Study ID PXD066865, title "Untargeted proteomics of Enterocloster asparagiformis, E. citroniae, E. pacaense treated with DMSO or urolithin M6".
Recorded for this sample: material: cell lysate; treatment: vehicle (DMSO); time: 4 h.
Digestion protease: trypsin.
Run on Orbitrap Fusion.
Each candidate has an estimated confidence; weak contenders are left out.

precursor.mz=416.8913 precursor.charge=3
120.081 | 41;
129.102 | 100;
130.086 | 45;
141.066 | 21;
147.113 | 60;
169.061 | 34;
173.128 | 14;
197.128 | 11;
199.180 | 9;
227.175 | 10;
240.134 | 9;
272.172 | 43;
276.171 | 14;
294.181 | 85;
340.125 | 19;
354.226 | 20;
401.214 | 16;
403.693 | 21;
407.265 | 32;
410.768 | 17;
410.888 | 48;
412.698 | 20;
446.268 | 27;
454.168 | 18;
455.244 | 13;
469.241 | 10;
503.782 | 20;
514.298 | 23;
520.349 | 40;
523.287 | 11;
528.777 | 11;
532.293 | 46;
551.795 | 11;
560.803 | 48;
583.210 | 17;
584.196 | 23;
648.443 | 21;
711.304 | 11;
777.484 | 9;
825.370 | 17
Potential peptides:
  QGGDNEKLIFK - almost certain
Modified residues: none; Theoretical neutral mass: 1247.6510 Da; Error: +0.9 ppm; Intensity explained: 79%; Bonds covered: 10 of 10; Neutral mass: 1247.652 Da; Stretches of unproven order: none
Marked peaks: 120.081 -> immonium F, 129.102 -> y1-H2O, 130.086 -> y1-NH3, 147.113 -> y1, 169.061 -> b2-NH3, 199.180 -> LI-CO internal, 227.175 -> LI internal, 276.171 -> y2-H2O, 294.181 -> y2, 340.125 -> b4-H2O, 407.265 -> y3, 410.888 -> prec-H2O^3, 412.698 -> b8-H2O^2, 446.268 -> y7^2, 454.168 -> b5-H2O, 469.241 -> b9-H2O^2, 503.782 -> y8^2, 520.349 -> y4, 523.287 -> y9-H2O^2, 532.293 -> y9^2, 551.795 -> y10-H2O^2, 560.803 -> y10^2, 583.210 -> b6-H2O, 584.196 -> b6-NH3, 648.443 -> y5, 711.304 -> b7-H2O, 777.484 -> y6, 825.370 -> b8-NH3